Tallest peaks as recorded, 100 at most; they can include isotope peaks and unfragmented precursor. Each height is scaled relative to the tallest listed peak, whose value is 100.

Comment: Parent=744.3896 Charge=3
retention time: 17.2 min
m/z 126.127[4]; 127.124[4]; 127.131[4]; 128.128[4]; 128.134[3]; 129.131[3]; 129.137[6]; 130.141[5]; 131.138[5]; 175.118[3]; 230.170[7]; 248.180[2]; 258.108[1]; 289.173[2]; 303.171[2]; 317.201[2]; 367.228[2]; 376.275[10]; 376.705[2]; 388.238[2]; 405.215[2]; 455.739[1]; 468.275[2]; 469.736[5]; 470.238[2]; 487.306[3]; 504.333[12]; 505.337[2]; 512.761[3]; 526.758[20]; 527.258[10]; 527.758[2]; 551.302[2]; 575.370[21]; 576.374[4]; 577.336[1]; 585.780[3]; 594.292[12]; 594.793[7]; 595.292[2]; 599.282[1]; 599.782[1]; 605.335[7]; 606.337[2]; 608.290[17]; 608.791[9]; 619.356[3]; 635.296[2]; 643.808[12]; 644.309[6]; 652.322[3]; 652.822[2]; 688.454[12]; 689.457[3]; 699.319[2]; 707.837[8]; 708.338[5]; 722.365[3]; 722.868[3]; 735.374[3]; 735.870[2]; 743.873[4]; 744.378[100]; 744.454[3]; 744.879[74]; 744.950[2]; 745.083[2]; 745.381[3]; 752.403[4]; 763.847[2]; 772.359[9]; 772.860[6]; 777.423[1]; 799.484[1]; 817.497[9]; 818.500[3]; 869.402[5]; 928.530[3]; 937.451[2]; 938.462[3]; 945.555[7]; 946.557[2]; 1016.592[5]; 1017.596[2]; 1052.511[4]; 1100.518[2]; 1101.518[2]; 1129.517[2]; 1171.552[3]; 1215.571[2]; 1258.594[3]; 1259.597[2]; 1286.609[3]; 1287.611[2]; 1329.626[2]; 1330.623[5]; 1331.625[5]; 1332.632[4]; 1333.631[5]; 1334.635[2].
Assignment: [+229.1629]-HTHFGENYAQELAQK[+229.1629]
Probability: 0.99
Share of listed intensity explained: 51%; Species: Chaetomium thermophilum; Order taken from the database: none
Assigned peaks:
- y1 +K[+229.1629], 376.275
- y2 +Q, 504.333
- y3 +A, 575.370
- y4 +L, 688.454
- y5 +E, 817.497
- y6 +Q, 945.555
- y7 +A, 1016.592
- b1 +[+229.1629]-H, 367.228
- b2 +T, 468.275
- b3 +H, 605.335
- b3++, 303.171
- b4 +F, 752.403
- b4++, 376.705
- b5++ +G, 405.215
- b6 +E, 938.462
- b6++, 469.736
- b7 +N, 1052.511
- b7++, 526.758
- b8 +Y, 1215.571
- b8++, 608.290
- b9 +A, 1286.609
- b9++, 643.808
- b10++ +Q, 707.837
- b11++ +E, 772.359
- y2-NH3, 487.306
- y5-H2O, 799.484
- y6-NH3, 928.530
- b8-H2O++, 599.282
- b9-NH3++, 635.296
- b10-NH3++, 699.319
- b11-NH3++, 763.847
- a3, 577.336
- internal QE, 258.108
- intact tag, 230.170
- reporter, 126.127
- reporter, 127.124
- reporter, 127.131
- reporter, 128.128
- reporter, 128.134
- reporter, 129.131
- reporter, 129.137
- reporter, 130.141
- reporter, 131.138
- b6++ M+1, 470.238
- y2 M+1, 505.337
- b7++ M+1, 527.258
- b7++ M+2, 527.758
- y3 M+1, 576.374
- b8-H2O++ M+1, 599.782
- b3 M+1, 606.337
- b8++ M+1, 608.791
- b9++ M+1, 644.309
- y4 M+1, 689.457
- b10++ M+1, 708.338
- b11++ M+1, 772.860
- y5 M+1, 818.500
- y6 M+1, 946.557
- y7 M+1, 1017.596
- b9 M+1, 1287.611
Likely co-fragmented peptide: [+229.1629]-SAYC[+57.0215]GTPYLAR (2+, m/z 744.38): y1 175.118, b2 388.238, b3 551.302, y5 619.356, y7 777.423, b6 869.402, y8 937.451, y9 1100.518, b8 1129.517, y10 1171.552

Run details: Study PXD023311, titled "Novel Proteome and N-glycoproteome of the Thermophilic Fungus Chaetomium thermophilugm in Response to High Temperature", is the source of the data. Material from Thermochaetoides thermophila was analysed. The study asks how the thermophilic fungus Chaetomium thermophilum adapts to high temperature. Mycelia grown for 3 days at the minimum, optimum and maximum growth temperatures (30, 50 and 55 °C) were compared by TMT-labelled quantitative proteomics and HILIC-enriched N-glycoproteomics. Sample details: strain: CGMCC 3.17990; material: mycelium; medium: CCM medium; time: 3 days growth; temperature: 30, 50 and 55 °C mixed in one TMT set; fraction: 18. The peptides come from proteins digested with trypsin. Mass spectrometer: Q Exactive Plus. Fragmentation method: HCD.